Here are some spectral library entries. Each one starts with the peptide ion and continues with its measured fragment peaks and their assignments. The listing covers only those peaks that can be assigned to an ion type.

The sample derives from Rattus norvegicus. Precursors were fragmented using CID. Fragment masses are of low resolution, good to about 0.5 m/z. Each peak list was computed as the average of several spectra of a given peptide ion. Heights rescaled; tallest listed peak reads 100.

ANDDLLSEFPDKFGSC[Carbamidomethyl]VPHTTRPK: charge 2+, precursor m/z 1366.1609
BEGIN PEAKS
[758.10, 13] <y13++>
[836.40, 100] <y7>
[935.40, 15] <y8>
[937.50, 18] <y16++>
[1005.30, 14] <b9>
[1045.70, 22] <y18++>
[1158.60, 47] <y20++>
[1216.10, 35] <y21++>
[1239.50, 25] <y11>
[1240.60, 14] <y11 13C>
[1386.70, 30] <y12>
[1474.70, 14] <b13-H2O>
[1726.80, 30] <y15>
[1873.90, 31] <y16>
[1895.80, 43] <b17>
END PEAKS
Estimated confidence: 99%

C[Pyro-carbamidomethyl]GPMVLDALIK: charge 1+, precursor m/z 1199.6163
BEGIN PEAKS
[429.00, 34] <b4>
[430.10, 3] <b4 13C>
[444.30, 14] <y4>
[445.30, 1] <y4 13C>
[500.00, 25] <a5>
[528.10, 100] <b5>
[529.20, 11] <b5 13C>
[559.30, 5] <y5>
[641.10, 60] <b6>
[642.20, 8] <b6 13C>
[672.40, 6] <y6>
[756.10, 46] <b7>
[757.10, 6] <b7 13C>
[809.20, 2] <b8-H2O>
[827.10, 83] <b8>
[828.10, 12] <b8 13C>
[940.20, 18] <b9>
[941.20, 3] <b9 13C>
END PEAKS
Estimated confidence: 99%

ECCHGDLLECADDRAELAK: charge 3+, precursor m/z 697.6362
BEGIN PEAKS
[331.30, 17] <y3>
[344.40, 51] <y6++>
[455.20, 15] <b4-H2O>
[460.40, 13] <y4>
[473.30, 13] <b4>
[546.40, 38] <y10++>
[610.90, 16] <y11++>
[620.50, 24] <y17+++>
[627.20, 17] <b6-H2O>
[667.50, 18] <y12++>
[723.80, 31] <y13++>
[740.20, 12] <b7-H2O>
[781.70, 13] <y14++>
[809.80, 100] <y15++>
[871.10, 41] <b8>
[872.00, 76] <b16-H2O++>
[881.10, 18] <b16++>
[928.60, 56] <b17-H2O++>
[937.60, 11] <b17++>
[964.10, 80] <b18-H2O++>
[973.10, 44] <b18++>
[982.40, 20] <b9-H2O>
[1271.40, 31] <b12-H2O>
[1272.40, 12] <b12-H2O 13C>
END PEAKS
Estimated confidence: 99%

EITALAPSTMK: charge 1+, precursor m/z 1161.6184
BEGIN PEAKS
[545.30, 12] <y5-H2O>
[546.30, 3] <y5-H2O 13C>
[563.30, 94] <y5>
[564.30, 15] <y5 13C>
[581.30, 9] <b6-H2O>
[582.30, 2] <b6-H2O 13C>
[634.30, 27] <y6>
[635.40, 5] <y6 13C>
[747.40, 10] <y7>
[748.50, 3] <y7 13C>
[818.40, 8] <y8>
[819.50, 2] <y8 13C>
[866.40, 4] <b9-H2O>
[919.50, 10] <y9>
[920.50, 4] <y9 13C>
[997.50, 5] <b10-H2O>
[998.40, 2] <b10-H2O 13C>
[1032.60, 4] <y10>
[1033.60, 2] <y10 13C>
[1143.60, 100] <p-H2O>
END PEAKS
Estimated confidence: 99%

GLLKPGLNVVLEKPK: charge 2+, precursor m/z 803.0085
BEGIN PEAKS
[372.30, 4] <y3>
[394.30, 2] <b4-H2O>
[661.70, 18] <y12++>
[679.50, 2] <b7>
[713.40, 2] <y6>
[776.40, 2] <b8-NH3>
[793.50, 6] <b8>
[794.80, 12] <p-NH3++>
[892.60, 2] <b9>
[926.40, 2] <y8>
[991.50, 4] <b10>
[992.50, 2] <b10 13C>
[1096.60, 3] <y10>
[1104.60, 4] <b11>
[1105.60, 3] <b11 13C>
[1175.70, 3] <y11-H2O>
[1193.60, 100] <y11>
[1194.60, 60] <y11 13C>
[1233.60, 13] <b12>
[1234.60, 8] <b12 13C>
[1321.90, 2] <y12>
[1361.70, 11] <b13>
[1362.70, 8] <b13 13C>
END PEAKS
Estimated confidence: 99%